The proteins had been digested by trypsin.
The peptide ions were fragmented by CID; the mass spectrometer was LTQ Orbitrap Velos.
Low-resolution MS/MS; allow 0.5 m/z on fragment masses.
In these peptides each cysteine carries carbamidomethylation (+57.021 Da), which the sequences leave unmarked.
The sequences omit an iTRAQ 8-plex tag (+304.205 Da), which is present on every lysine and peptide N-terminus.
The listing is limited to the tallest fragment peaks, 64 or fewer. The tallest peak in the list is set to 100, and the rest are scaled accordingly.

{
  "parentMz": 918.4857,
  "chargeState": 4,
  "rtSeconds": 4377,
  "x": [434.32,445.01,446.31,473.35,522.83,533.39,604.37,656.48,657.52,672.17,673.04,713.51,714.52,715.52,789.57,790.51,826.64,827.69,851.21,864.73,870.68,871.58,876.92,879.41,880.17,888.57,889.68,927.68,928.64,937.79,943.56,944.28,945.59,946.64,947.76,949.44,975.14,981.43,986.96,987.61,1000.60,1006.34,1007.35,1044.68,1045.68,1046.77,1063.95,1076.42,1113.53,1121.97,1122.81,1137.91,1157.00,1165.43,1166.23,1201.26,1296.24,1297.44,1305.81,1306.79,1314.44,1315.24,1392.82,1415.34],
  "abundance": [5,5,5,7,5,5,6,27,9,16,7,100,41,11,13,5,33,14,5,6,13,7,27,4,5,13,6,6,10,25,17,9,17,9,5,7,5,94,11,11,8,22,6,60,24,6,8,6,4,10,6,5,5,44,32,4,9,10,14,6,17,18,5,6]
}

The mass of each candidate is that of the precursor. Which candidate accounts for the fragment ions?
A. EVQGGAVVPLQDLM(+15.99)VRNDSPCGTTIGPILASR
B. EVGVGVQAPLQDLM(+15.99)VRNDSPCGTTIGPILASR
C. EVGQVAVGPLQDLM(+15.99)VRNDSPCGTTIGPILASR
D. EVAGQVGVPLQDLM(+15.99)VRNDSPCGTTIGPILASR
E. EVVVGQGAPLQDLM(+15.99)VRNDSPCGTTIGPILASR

D. b and y ions that find a matching peak: 18 for A, 17 for B, 20 for C, 22 for D and 17 for E.

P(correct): 99%
Fragment assignments: 434.32 = b1, 446.31 = y4, 533.39 = b2, 604.37 = b3, 656.48 = y6, 657.52 = y6 isotope, 672.17 = y13^2, 713.51 = y7, 714.52 = y7 isotope, 789.57 = b5, 790.51 = b5 isotope, 826.64 = y8, 827.69 = y8 isotope, 888.57 = b6, 889.68 = b6 isotope, 928.64 = b7-NH3 or y26^3, 945.59 = b7, 946.64 = b7 isotope, 1044.68 = b8, 1045.68 = b8 isotope, 1121.97 = b18^2, 1165.43 = b19^2, 1314.44 = y24^2